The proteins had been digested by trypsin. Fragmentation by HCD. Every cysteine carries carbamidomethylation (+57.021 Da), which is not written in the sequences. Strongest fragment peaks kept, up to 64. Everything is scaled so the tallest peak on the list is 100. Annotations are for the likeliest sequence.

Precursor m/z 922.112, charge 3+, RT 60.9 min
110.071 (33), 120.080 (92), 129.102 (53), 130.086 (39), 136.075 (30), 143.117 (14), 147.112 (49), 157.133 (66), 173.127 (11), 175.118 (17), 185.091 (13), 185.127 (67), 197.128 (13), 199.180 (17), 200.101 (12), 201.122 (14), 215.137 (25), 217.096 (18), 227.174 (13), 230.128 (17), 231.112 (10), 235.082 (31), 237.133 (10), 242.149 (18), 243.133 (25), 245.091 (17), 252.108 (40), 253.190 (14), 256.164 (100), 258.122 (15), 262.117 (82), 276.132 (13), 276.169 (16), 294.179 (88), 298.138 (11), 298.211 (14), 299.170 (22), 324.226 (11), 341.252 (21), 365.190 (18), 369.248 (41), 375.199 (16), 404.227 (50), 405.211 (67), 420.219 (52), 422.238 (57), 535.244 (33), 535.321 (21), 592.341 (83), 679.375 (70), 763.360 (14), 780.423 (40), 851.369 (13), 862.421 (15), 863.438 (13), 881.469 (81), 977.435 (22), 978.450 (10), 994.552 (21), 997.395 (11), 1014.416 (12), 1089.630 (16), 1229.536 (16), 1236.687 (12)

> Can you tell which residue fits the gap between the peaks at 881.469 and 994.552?
Peak-to-peak difference 113.083; matches leucine or isoleucine (L/I), residue mass 113.084.

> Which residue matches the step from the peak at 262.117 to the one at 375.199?
The difference is 113.082, which corresponds to leucine or isoleucine (L/I), residue mass 113.084.

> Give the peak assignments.
120.080 imm. F, 129.102 y1-H2O, 130.086 y1-NH3, 136.075 imm. Y, 147.112 y1, 173.127 int SI-CO, 197.128 int LT-H2O, 199.180 int LL-CO, 200.101 int AQ, 201.122 int SI, 215.137 int LT, 227.174 int LL, 242.149 int IQ, 243.133 int IE, 245.091 b2-NH3, 262.117 b2, 276.132 int QF, 276.169 y2-H2O, 294.179 y2, 299.170 int GIQ, 375.199 b3, 404.227 y3-H2O, 405.211 y3-NH3, 422.238 y3, 535.321 y4, 592.341 y5, 679.375 y6, 780.423 y7, 881.469 y8, 994.552 y9, 997.395 b8-NH3, 1014.416 b8, 1089.630 y10-H2O, 1236.687 y11

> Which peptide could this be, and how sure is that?
FNLTEDMYAQDSIELLTTSGIQFK
Conf.: 0.99

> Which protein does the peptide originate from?
CCR4-NOT transcription complex subunit 7 (CNOT7, Q9UIV1), residues 101 to 124.

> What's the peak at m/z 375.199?
m/z 375.199: b3, the first 3 residues (FNL), charge 1+.